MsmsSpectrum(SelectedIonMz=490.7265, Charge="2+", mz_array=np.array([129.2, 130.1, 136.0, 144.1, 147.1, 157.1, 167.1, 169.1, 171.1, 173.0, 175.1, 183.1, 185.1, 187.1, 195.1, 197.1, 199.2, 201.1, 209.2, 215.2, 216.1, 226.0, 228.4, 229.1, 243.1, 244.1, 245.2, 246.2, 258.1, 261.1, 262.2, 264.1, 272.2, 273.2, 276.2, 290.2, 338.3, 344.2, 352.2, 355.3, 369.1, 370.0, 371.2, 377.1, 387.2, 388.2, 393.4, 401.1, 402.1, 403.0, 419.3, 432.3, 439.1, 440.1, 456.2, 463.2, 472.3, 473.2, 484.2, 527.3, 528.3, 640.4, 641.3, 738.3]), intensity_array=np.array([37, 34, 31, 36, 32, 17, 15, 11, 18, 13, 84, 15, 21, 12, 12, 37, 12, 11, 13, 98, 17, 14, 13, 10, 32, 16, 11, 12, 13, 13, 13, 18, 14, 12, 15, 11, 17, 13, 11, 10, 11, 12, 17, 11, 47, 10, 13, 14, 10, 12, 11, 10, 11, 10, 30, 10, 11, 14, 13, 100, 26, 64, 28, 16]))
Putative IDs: {"EILAS(ph)PDR": "very strong, 99%"}
PTMs: phosphorylation on S5
Molecular formula: C38H66N11O17P
Calculated monoisotopic mass: 979.4376 Da
Matched intensity: 44%
Species: Mus musculus
Precursor neutral mass: 979.438 Da
Order not shown by the fragments: E1-I2, L3-S5
Labelled peaks: y1-H2O+ = 157.1 | y1+ = 175.1 | a2+ = 215.2 | b2+ = 243.1 | y2-H2O+ = 272.2 | y2+ = 290.2 | b3-H2O+ = 338.3 | y3+ = 387.2 | y3+ iso1 = 388.2 | y4-H3PO4+ = 456.2 | y5-H3PO4+ = 527.3 | y5-H3PO4+ iso1 = 528.3 | y6-H3PO4+ = 640.4 | y6-H3PO4+ iso1 = 641.3 | y6+ = 738.3

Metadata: Species: Mus musculus. Instrument of acquisition: Orbitrap Fusion Lumos. Fragment tolerance: 0.5 m/z.